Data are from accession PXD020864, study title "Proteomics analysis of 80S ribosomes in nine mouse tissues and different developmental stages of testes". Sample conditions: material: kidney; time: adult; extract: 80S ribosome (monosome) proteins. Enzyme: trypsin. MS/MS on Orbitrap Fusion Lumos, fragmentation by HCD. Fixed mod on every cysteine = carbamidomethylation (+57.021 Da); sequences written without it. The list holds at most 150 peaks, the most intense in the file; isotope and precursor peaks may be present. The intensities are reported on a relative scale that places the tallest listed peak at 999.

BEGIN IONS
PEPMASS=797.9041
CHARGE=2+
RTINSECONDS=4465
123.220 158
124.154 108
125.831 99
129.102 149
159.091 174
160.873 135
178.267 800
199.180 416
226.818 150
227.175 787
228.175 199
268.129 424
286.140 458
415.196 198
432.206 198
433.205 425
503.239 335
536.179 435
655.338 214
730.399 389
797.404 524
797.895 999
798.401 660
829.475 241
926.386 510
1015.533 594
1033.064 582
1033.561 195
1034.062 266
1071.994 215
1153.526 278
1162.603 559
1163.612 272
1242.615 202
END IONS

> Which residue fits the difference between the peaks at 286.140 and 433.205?
Here the gap is 147.065, a match for phenylalanine (F) with its residue mass of 147.068.

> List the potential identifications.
{"[Acetyl]-AATFFGEVVKAPCR": "high, 99%"}

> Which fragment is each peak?
432.206 (y3) | 503.239 (y4) | 730.399 (y6) | 829.475 (y7) | 1015.533 (y9) | 1162.603 (y10) | 655.338 (y11 2+) | 286.140 (b3) | 433.205 (b4) | 268.129 (b3-H2O) | 415.196 (b4-H2O) | 1163.612 (y10 13C)